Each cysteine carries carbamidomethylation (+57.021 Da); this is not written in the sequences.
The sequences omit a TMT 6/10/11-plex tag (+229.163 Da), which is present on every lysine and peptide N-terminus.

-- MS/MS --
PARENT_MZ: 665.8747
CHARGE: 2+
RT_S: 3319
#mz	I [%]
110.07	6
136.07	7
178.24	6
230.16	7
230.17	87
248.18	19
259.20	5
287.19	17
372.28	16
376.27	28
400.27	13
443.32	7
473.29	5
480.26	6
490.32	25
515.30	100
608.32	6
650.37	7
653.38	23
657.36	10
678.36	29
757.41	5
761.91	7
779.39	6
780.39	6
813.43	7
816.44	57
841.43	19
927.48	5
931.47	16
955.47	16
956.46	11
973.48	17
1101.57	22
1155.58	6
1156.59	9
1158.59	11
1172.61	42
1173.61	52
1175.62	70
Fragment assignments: 136.07 (imm(Y)) | 230.17 (intact tag) | 259.20 (a1) | 287.19 (b1) | 372.28 (a2) | 376.27 (y1) | 400.27 (b2) | 473.29 (y2-17) | 490.32 (y2) | 515.30 (b3) | 650.37 (a4) | 653.38 (y3) | 657.36 (precursor-17^2+) | 678.36 (b4) | 813.43 (a5) | 816.44 (y4) | 841.43 (b5) | 927.48 (a6) | 931.47 (y5) | 955.47 (b6)
Peptide candidates: {"GIDYYNK": "99%"}
Modified residues: only the fixed ones
Calculated monoisotopic mass: 1329.7334 Da
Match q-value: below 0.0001
Protein match: Glucosylceramidase beta 3 (gene/pseudogene) (GBA3, A0ABI7ZGT9)
Organism: Felis catus
Order taken from the database: none

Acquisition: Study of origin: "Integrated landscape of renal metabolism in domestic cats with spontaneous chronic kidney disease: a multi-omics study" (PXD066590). The specimen is from Felis catus. The sample: material: kidney cortex. Enzyme: trypsin. What were the spectra measured on? Orbitrap Fusion Lumos.